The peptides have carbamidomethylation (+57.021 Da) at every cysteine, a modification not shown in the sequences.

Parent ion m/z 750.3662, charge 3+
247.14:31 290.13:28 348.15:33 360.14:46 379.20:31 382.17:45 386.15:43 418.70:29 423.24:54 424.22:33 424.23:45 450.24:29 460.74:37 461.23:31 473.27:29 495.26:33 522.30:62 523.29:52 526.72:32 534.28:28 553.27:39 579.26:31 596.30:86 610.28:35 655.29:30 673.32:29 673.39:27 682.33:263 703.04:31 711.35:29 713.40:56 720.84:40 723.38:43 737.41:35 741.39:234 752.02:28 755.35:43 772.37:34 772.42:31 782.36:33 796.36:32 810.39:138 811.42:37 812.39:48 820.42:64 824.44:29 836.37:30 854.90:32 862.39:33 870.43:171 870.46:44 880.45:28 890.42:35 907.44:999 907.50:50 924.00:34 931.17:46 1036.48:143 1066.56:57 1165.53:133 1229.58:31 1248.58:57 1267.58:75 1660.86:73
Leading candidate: VFLYFAEITEEPQCVTFR
Probability correct: 99%
Modifications: only the fixed ones
Calculated monoisotopic mass: 2248.0874 Da
Error: -4.7 ppm
Order taken from the database: V1-Y4, F5-A6, I8-T9, V15-R18
Peaks accounted for: int FAE at 348.15 | int TEE at 360.14 | int YFA at 382.17 | int PQC at 386.15 | int FLY at 424.22 | int FAEI at 461.23 | y4 at 522.30 | b4 at 523.29 | y5 at 682.33 | a6 at 713.40 | b6-H2O at 723.38 | b6 at 741.39 | y6 at 810.39 | y14-H2O^2+ at 854.90 | b7 at 870.43 | y7-NH3 at 890.42 | y7 at 907.44 | y8 at 1036.48 | b9-H2O at 1066.56 | y9 at 1165.53

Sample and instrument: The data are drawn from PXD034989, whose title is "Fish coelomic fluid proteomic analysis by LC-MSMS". Cleavage enzyme: trypsin. Run on timsTOF Pro.